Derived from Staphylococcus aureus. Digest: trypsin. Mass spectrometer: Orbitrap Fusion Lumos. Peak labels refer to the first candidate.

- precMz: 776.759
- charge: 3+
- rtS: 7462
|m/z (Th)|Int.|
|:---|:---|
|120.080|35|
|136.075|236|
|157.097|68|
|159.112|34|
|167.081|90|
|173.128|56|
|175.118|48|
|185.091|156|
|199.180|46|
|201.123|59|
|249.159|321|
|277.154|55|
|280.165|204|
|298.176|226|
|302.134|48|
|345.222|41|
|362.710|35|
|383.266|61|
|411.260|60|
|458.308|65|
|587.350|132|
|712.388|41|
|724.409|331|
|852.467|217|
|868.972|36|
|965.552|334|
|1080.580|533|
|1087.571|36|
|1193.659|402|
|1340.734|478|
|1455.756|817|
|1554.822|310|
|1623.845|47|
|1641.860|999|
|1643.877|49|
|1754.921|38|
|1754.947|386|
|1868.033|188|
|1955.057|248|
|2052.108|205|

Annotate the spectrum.
175.118 -> y1 +R, 345.222 -> y2 +K[Acetyl], 458.308 -> y3 +L, 587.350 -> y4 +E, 724.409 -> y5 +H, 362.710 -> y5^2, 852.467 -> y6 +Q, 965.552 -> y7 +L, 1080.580 -> y8 +D, 1193.659 -> y9 +L, 1340.734 -> y10 +F, 1455.756 -> y11 +D, 1554.822 -> y12 +V, 1641.860 -> y13 +S, 1754.947 -> y14 +L, 1868.033 -> y15 +L, 1955.057 -> y16 +S, 2052.108 -> y17 +P, 277.154 -> b2 +LY, 1623.845 -> y13-H2O, 868.972 -> y14-H2O^2, 249.159 -> a2, 157.097 -> int PS-CO, 167.081 -> int PS-H2O, 173.128 -> int SL-CO, 185.091 -> int PS, 201.123 -> int SL, 280.165 -> int PSL-H2O, 298.176 -> int PSL, 302.134 -> int SVD, 411.260 -> int PSLL, 120.080 -> immonium F, 136.075 -> immonium Y

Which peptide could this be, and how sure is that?
LYPSLLSVDFLDLQHELK[Acetyl]R
Match confidence: 90%

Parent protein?
Ribulose-phosphate 3-epimerase (rpe, A0A0U1MIZ1), residues 4 to 22 (other genes whose proteins hold it: 2).

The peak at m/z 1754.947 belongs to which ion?
Ion: y14. m/z: 1754.947. Corresponds to the last 14 residues (LSVDFLDLQHELKR), charge 1+.

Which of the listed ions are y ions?
y1, y2, y3, y4, y5, y6, y7, y8, y9, y10, y11, y12, y13, y14, y15, y16 and y17.

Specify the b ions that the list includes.
b2.